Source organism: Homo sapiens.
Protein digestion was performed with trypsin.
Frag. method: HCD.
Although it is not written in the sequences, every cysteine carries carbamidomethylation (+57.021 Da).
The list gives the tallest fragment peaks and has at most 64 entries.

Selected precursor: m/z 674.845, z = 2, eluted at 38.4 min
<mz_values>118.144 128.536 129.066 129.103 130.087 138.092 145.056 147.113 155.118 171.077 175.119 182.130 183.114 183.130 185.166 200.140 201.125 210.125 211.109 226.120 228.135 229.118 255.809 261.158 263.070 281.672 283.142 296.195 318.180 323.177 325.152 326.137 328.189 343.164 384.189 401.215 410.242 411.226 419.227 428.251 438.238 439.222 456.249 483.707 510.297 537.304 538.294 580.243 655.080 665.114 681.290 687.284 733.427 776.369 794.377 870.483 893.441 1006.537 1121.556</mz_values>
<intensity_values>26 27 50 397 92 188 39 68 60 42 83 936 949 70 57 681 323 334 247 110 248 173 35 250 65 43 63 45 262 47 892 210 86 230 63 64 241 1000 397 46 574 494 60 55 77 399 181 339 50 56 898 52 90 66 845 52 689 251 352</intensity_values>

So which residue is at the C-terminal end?
That is lysine (K).

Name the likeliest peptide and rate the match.
* QVDIVITCTGN(deam)K	high, 99%

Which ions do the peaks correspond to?
129.103: y1-H2O, 130.087: y1-NH3, 147.113: y1, 200.140: a2, 201.125: internal DI-CO, 210.125: b2-H2O, 211.109: b2-NH3, 228.135: b2, 229.118: internal DI, 325.152: b3-H2O, 326.137: b3-NH3, 328.189: internal VDI, 343.164: b3, 428.251: a4, 438.238: b4-H2O, 439.222: b4-NH3, 456.249: b4, 537.304: b5-H2O, 538.294: b5-NH3, 580.243: y5, 681.290: y6, 776.369: y7-H2O, 794.377: y7, 893.441: y8, 1006.537: y9, 1121.556: y10

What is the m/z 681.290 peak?
The peak at m/z 681.290 is y6: the last 6 residues (TCTGNK), charge 1+.

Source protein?
Adenosylhomocysteinase 3 (AHCYL2, Q96HN2), residues 447 to 458.